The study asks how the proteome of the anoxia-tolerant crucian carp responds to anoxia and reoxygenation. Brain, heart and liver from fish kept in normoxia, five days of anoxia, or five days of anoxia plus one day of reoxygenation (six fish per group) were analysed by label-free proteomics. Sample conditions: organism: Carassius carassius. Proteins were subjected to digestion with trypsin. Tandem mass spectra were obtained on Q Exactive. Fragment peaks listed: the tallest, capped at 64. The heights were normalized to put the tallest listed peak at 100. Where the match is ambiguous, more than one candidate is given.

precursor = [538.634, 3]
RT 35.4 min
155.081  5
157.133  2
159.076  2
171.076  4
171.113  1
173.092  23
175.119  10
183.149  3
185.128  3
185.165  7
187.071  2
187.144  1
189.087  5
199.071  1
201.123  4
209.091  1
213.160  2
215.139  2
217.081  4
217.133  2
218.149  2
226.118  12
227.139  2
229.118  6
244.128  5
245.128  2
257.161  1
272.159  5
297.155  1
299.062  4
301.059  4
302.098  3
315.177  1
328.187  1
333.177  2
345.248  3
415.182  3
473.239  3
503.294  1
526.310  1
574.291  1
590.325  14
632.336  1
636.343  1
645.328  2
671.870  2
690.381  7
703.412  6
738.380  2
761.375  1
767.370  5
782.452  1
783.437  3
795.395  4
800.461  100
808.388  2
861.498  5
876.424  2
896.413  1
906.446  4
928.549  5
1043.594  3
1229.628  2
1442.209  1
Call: TAVIDADKPISTQVR - 0.99
Cleavages seen: 10 of 14
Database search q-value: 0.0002
Precursor neutral mass: 1612.880 Da
Order not fixed by the main ion series: T1-A2, D5-A6, T12-V14
Interpreted peaks: 155.081 b2-H2O+ | 159.076 int. DA-CO | 171.076 int. ST-H2O | 171.113 int. AV | 173.092 b2+ | 175.119 y1+ | 185.165 int. VI-CO | 187.071 int. DA | 189.087 int. ST | 201.123 int. IS | 213.160 int. VI | 229.118 int. ID | 244.128 int. DK | 257.161 y2-NH3+ | 272.159 b3+ | 302.098 int. DAD | 328.187 int. VID | 415.182 int. IDAD | 503.294 y4+ | 590.325 y5+ | 671.870 y12++ | 703.412 y6+ | 782.452 y7-H2O+ | 783.437 y7-NH3+ | 800.461 y7+ | 928.549 y8+ | 1043.594 y9+ | 1229.628 y11+